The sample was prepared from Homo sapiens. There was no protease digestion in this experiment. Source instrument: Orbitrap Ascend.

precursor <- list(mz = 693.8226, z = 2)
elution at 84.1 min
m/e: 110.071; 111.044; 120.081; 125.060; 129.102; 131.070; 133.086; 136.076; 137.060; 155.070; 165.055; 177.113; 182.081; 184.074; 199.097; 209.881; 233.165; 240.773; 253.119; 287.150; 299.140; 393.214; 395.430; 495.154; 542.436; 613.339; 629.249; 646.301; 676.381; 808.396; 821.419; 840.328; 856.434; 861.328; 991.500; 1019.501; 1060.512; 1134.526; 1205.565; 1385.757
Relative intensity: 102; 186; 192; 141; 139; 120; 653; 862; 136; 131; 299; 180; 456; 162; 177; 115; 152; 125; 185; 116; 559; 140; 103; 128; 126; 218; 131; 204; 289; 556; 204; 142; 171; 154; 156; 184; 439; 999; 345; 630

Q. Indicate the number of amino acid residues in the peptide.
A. The peptide has 10 residues.

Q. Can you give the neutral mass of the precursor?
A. Applying (m/z − 1.00728) × 2 yields 1385.631 Da.

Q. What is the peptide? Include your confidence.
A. YYYRPLYDAY
Confidence: 99%

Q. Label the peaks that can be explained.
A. 1134.526 is b8, 136.076 is Imm-Y, 299.140 is a2, 182.081 is y1, 1060.512 is y8, 1205.565 is b9, 646.301 is b4, 253.119 is y2, 1019.501 is b7, 856.434 is b6, 991.500 is a7